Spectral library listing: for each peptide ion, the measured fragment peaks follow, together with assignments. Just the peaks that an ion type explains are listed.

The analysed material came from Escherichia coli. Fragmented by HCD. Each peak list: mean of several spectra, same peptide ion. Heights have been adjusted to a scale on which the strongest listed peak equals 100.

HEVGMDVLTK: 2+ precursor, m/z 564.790
84.045 [7.5] <imm. E-H2O>
84.081 [16.6] <imm. K-NH3>
86.097 [49.1] <imm. L/I>
104.053 [18.7] <imm. M>
110.072 [100.0] <imm. H>
129.102 [23.4] <y1-H2O>
130.086 [13.2] <y1-NH3>
147.113 [25.9] <y1>
197.128 [4.0] <internal LT-H2O>
215.139 [6.2] <internal LT>
239.114 [17.2] <a2>
248.160 [24.4] <y2>
249.098 [8.2] <b2-H2O>
267.108 [33.8] <b2>
343.233 [5.1] <y3-H2O>
348.165 [9.1] <b3-H2O>
361.244 [10.2] <y3>
366.177 [4.3] <b3>
460.312 [7.0] <y4>
669.267 [13.0] <b6>
763.401 [5.0] <y7>
768.334 [12.2] <b7>
862.469 [12.0] <y8>
991.507 [3.5] <y9>
Estimated probability: 99%

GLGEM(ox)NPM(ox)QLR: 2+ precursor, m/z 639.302
101.071 [8.0] <imm. Q>
102.055 [8.8] <imm. E>
143.118 [55.0] <a2>
171.113 [33.7] <b2>
175.119 [48.3] <y1>
187.071 [18.9] <internal GE>
228.135 [17.9] <b3>
262.084 [10.9] <internal M(ox)N>
288.203 [21.9] <y2>
334.108 [12.9] <internal GEM(ox)>
416.261 [15.4] <y3>
461.215 [13.0] <y7++>
522.252 [13.6] <y9-CH4SO++>
554.249 [13.0] <y9++>
563.289 [9.0] <y4>
596.353 [35.0] <y5-CH4SO>
660.350 [100.0] <y5>
710.397 [15.3] <y6-CH4SO>
774.395 [44.6] <y6>
857.427 [23.7] <y7-CH4SO>
921.429 [24.1] <y7>
1043.501 [17.0] <y9-CH4SO>
1107.493 [17.7] <y9>
Estimated probability: 99%

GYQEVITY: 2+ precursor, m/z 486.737
72.081 [20.5] <imm. V>
74.061 [45.3] <imm. T>
84.045 [12.7] <imm. E-H2O>
86.097 [70.8] <imm. L/I>
101.071 [28.5] <imm. Q>
136.076 [93.2] <imm. Y>
182.081 [100.0] <y1>
185.165 [11.2] <internal VI-CO>
187.144 [8.1] <internal IT-CO>
193.097 [52.4] <a2>
197.128 [4.7] <internal IT-H2O>
201.123 [6.2] <internal EV-CO>
213.160 [9.8] <internal VI>
215.139 [16.4] <internal IT>
221.092 [13.3] <b2>
229.118 [4.8] <internal EV>
230.113 [3.5] <internal QE-CO>
240.098 [5.5] <internal QE-H2O>
258.108 [26.3] <internal QE>
265.118 [8.9] <y2-H2O>
283.128 [50.4] <y2>
292.129 [5.2] <internal YQ>
339.166 [7.1] <internal QEV-H2O>
349.150 [13.3] <b3>
357.176 [14.1] <internal QEV>
378.202 [3.4] <y3-H2O>
478.193 [18.7] <b4>
549.268 [3.7] <a5>
577.262 [6.0] <b5>
Estimated probability: 99%

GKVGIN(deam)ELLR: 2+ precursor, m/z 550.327
84.045 [7.6] <imm. E-H2O>
84.081 [25.9] <imm. K-NH3>
86.097 [100.0] <imm. L/I>
102.055 [9.7] <imm. E>
158.092 [4.9] <y1-NH3>
169.097 [9.1] <b2-NH3>
175.119 [24.0] <y1>
186.123 [57.6] <b2>
267.181 [16.0] <b3-H2O>
285.192 [20.0] <b3>
342.212 [6.7] <b4>
455.298 [4.6] <b5>
530.330 [23.0] <y4>
645.359 [32.5] <y5>
758.442 [7.9] <y6>
815.464 [51.8] <y7>
914.530 [42.1] <y8>
915.520 [16.1] <y8 iso1>
Estimated probability: 99%